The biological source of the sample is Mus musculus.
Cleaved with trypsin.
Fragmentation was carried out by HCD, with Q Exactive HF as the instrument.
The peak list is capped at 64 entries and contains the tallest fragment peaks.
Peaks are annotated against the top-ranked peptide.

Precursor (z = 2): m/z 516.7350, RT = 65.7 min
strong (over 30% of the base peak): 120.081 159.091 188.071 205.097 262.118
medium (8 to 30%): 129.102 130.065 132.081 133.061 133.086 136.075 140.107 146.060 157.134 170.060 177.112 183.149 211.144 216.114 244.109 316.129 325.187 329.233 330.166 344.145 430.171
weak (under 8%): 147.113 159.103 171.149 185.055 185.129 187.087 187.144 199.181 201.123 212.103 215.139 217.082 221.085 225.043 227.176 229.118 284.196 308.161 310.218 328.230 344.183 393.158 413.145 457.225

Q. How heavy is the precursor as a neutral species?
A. In daltons, 1031.455, from (m/z − 1.00728) × 2.

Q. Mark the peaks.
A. {"y1+": 205.097, "y2+": 262.118, "y3+": 393.158, "b2+": 316.129, "b3+": 430.171, "y1-H2O+": 187.087, "y2-H2O+": 244.109, "b3-NH3+": 413.145, "internal-NPL": 325.187, "imm(W)": 159.091}

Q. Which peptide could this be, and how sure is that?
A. WENPLMGW
Match confidence: confident, 99%
Other contenders: n/a

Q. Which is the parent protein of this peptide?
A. NADH dehydrogenase [ubiquinone] iron-sulfur protein 4, mitochondrial (Ndufs4, Q9CXZ1), residues 107 to 114.

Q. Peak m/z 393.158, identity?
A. The ion at m/z 393.158 is y3+, corresponding to the last 3 residues (MGW), charge 1+.

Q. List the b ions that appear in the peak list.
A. b2 and b3.